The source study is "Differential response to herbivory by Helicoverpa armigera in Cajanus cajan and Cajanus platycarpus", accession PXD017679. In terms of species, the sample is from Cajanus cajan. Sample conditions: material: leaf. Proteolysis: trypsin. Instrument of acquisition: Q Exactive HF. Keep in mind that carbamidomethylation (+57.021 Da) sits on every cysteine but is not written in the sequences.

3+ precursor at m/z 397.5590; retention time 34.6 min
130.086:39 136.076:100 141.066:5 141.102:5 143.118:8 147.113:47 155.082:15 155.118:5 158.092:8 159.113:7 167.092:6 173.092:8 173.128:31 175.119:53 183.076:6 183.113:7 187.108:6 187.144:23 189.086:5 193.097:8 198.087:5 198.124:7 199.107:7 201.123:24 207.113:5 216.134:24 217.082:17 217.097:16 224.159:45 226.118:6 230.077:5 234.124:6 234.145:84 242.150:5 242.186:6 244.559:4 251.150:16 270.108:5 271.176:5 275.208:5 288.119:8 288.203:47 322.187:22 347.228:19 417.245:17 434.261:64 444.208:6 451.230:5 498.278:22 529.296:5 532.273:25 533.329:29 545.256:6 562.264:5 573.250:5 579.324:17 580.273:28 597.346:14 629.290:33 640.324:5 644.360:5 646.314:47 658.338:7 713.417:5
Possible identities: {"LKSEAEVSLSK": 0.99}
Formula: C51H91N13O19
Calculated monoisotopic mass: 1189.6554 Da
Mass error: -0.2 ppm
Intensity explained: 31%
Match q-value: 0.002
Residues the ladder does not order: L1-K2, S3-A5
Marked peaks:
| m/z | ion |
|---|---|
| 147.113 | y1 |
| 234.145 | y2 |
| 347.228 | y3 |
| 434.261 | y4 |
| 533.329 | y5 |
| 242.186 | b2 |
| 529.296 | b5 |
| 658.338 | b6 |
| 130.086 | y1-NH3 |
| 216.134 | y2-H2O |
| 644.360 | y6-H2O |
| 640.324 | b6-H2O |
| 270.108 | internal SEA-H2O |
| 288.119 | internal SEA |